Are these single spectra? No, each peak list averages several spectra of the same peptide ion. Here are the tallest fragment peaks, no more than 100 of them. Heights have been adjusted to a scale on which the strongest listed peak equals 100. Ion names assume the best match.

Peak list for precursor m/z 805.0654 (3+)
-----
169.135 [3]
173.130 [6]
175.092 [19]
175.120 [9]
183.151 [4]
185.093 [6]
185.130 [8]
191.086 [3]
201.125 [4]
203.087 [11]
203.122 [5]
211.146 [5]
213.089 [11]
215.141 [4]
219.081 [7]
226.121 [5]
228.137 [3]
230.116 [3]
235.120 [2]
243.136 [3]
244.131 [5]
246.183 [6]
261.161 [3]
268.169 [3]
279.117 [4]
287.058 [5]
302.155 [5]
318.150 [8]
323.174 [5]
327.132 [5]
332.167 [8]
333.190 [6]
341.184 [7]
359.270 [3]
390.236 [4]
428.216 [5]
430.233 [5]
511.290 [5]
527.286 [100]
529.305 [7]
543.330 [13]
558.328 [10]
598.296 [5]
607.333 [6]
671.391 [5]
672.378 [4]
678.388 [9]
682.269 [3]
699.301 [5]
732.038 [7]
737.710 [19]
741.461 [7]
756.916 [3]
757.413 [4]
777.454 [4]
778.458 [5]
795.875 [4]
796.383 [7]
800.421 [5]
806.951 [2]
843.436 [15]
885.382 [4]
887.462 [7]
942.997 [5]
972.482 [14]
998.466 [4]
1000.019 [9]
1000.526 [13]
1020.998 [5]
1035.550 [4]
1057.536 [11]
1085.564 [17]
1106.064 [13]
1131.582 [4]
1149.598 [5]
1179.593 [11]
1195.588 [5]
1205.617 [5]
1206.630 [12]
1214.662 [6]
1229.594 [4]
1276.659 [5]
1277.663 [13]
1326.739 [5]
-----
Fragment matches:
mz,ion
246.183,y(2) +VK
390.236,y(4) +GS
558.328,y(6) +PA
672.378,y(7) +N
843.436,y(9) +GN
972.482,y(10) +E
1085.564,y(11) +L
607.333,y(12)++ +K
1326.739,y(13) +L
756.916,y(14)++ +W
942.997,y(18)++
1000.019,y(19)++ +N
1057.536,y(20)++ +D
1106.064,y(21)++ +P
737.710,y(21)+++
203.087,b(2) +MA
175.092,a(2)
226.121,internal PAG
244.131,internal GSV
327.132,internal PDN
757.413,y(14)++ M+1
1000.526,y(19)++ M+1
Best candidate: MAPDNGSEVWLKLEGNNPAGSVK (very strong)
Chemical formula: C104H165N29O35S; Calculated mass: 2412.1744 Da; Intensity explained: 32%

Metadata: Sample source (organism): Escherichia coli. The spectra were recorded with HCD fragmentation.